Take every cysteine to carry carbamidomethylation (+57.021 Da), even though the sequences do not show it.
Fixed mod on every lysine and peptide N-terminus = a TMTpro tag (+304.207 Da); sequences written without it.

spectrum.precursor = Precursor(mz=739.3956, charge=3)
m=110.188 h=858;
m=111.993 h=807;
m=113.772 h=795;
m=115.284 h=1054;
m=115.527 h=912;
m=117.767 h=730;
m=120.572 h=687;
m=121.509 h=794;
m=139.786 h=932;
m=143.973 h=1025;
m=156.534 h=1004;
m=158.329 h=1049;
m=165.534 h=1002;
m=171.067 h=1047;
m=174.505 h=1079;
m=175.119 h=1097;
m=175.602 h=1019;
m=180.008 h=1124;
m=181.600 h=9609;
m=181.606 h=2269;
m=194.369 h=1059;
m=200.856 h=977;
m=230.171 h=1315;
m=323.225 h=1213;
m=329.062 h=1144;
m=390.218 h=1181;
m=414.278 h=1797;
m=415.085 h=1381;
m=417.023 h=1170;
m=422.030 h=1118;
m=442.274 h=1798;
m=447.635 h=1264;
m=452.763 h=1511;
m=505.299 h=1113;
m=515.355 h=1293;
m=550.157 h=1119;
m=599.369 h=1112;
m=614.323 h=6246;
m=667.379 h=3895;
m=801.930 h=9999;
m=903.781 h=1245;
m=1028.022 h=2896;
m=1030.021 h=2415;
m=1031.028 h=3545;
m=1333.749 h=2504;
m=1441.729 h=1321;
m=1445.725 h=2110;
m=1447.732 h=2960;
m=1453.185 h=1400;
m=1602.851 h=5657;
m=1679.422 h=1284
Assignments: y1 = 175.119, y9 = 1333.749, y9++ = 667.379, y12 = 1602.851, y12++ = 801.930, b1 = 442.274, b3 = 614.323, a1 = 414.278
Shortlist:
  HGDPGDAAQQEAKQR	fairly confident
PTMs: only the fixed ones
Calculated mass: 2215.1591 Da
Matched intensity: 34%
Backbone bonds with an ion: 4 of 14
Measured neutral mass: 2215.165 Da
Order not fixed by the main ion series: G2-D3, P4-D6, A7-Q14

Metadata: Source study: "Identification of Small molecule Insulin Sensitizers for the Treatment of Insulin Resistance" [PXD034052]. The sample was sourced from Mus musculus. Recorded for this sample: multiplex: pooled TMTpro-16plex channels of mixed experimental conditions. Enzymatic digestion was performed using trypsin. Peptides were fragmented with HCD and the spectra were recorded on Orbitrap Eclipse.